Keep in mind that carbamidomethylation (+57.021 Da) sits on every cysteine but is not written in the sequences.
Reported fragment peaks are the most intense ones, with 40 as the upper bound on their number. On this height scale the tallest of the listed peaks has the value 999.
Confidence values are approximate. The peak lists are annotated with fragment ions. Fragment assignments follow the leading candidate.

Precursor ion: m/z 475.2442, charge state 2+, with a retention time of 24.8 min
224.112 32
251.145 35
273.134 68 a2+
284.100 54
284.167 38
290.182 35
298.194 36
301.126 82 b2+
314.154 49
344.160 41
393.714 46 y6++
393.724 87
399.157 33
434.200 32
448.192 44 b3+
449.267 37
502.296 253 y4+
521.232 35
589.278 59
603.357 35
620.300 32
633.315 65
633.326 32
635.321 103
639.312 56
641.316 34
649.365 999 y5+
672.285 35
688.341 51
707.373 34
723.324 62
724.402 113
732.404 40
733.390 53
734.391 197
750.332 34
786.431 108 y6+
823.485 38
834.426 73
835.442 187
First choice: YHFEVVR
Posterior probability: 80%
Neutral mass: 948.474 Da

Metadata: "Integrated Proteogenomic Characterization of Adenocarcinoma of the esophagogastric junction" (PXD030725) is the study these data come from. Source species: Homo sapiens. Proteomic and phosphoproteomic profiling of esophagogastric junction adenocarcinoma tumors and paired normal adjacent tissues from patients. The design supports tumor versus normal adjacent tissue comparisons and comparison of proteomic subtypes among tumors. Recorded for this sample: material: esophagogastric junction tissue. The protein sample was treated with trypsin for digestion. Instrument of acquisition: autoflex.